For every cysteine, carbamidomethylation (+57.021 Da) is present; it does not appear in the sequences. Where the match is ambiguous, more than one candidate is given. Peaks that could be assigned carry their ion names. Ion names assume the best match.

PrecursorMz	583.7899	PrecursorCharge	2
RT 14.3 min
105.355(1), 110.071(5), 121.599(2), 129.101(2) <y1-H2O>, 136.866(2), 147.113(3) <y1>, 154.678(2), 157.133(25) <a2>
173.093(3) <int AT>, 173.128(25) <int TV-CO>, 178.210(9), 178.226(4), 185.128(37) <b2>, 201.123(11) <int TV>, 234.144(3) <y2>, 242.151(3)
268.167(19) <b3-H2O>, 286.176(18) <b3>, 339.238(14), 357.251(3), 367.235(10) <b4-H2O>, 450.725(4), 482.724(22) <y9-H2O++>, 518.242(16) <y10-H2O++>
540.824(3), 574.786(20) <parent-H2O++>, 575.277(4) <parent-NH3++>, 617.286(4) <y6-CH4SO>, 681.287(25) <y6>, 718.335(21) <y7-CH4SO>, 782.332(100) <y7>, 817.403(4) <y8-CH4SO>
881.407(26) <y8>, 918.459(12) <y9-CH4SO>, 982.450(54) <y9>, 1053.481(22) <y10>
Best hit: IATVTGNM[Oxidation]ESK [firm, 99%]
PTMs: oxidation on M8
Monoisotopic mass: 1165.5649 Da
Precursor error: +0.3 ppm
Bonds covered: 7 of 10
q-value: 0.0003
Peptide ends: one end was not made by the enzyme
Residues the ladder does not order: G6-E9

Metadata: Peptides were fragmented with HCD and the spectra were recorded on Orbitrap Fusion ETD. Source: synthetic peptides.